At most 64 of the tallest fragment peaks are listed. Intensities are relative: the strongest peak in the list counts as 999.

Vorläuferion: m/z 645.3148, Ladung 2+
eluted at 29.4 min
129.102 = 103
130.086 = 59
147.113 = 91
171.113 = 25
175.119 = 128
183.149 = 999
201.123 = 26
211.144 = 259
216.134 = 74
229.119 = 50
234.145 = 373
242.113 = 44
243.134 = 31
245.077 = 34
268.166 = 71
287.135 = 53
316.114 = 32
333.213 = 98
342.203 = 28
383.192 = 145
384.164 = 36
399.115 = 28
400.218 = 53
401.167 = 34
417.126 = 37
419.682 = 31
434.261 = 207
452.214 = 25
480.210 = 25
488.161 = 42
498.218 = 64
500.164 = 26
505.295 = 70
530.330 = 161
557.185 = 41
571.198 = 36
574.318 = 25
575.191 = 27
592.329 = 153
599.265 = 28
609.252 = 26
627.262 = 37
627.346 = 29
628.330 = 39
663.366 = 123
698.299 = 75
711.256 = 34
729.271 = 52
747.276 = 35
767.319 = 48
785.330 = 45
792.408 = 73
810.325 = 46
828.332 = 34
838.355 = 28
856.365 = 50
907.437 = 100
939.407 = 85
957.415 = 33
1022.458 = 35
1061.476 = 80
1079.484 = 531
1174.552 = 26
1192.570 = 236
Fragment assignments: 147.113 y(1), 234.145 y(2), 333.213 y(3), 434.261 y(4), 505.295 y(5), 592.329 y(6), 663.366 y(7), 792.408 y(8), 907.437 y(9), 1022.458 y(10), 1079.484 y(11), 1192.570 y(12), 211.144 b(2), 268.166 b(3), 383.192 b(4), 498.218 b(5), 627.262 b(6), 698.299 b(7), 785.330 b(8), 856.365 b(9), 957.415 b(10), 129.102 y(1)-H2O, 130.086 y(1)-NH3, 216.134 y(2)-H2O, 574.318 y(6)-H2O, 1061.476 y(11)-H2O, 1174.552 y(12)-H2O, 480.210 b(5)-H2O, 609.252 b(6)-H2O, 767.319 b(8)-H2O, 838.355 b(9)-H2O, 939.407 b(10)-H2O, 183.149 a(2), 599.265 a(6), 171.113 LG internal, 201.123 TV internal, 245.077 DE internal, 316.114 DEA internal, 401.167 LGDD internal, 417.126 GDDE internal
Top candidate: PLGDDEASATVSK, probability 0.99
Modifications: none; Molecular formula: C53H88N14O23; Theoretical neutral mass: 1288.6147 Da; Error: +0.3 ppm; Protein match: Rhodopsin (RHO, P08100); Protein positions: 327-339; Measured neutral mass: 1288.615 Da; Order taken from the database: none

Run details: Sample from Homo sapiens. MS/MS fragmentation: HCD.